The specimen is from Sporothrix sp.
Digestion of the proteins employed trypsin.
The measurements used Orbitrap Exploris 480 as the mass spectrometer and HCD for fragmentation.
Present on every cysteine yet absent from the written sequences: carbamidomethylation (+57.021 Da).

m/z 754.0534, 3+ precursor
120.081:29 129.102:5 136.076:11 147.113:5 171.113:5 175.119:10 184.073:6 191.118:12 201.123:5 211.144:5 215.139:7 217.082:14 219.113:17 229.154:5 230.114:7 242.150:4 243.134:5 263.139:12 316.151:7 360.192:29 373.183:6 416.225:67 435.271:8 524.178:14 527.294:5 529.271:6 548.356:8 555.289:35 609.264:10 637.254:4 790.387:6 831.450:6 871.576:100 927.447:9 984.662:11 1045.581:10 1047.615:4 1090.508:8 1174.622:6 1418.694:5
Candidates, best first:
1. TDVATQIINTIYHNFPEQR - 0.90
PTMs: none | Elemental formula: C100H154N28O32 | Monoisotopic mass: 2259.1284 Da | Intensity explained: 20% | Bond coverage: 8 of 18 | Residues whose order the peaks leave open: T1-D2, A4-I8, N9-I11, N14-F15, P16-Q18
Assigned peaks: 120.081: immonium F, 136.076: immonium Y, 175.119: y1, 217.082: b2, 316.151: b3, 529.271: y4, 790.387: y6, 927.447: y7, 1090.508: y8, 1418.694: y11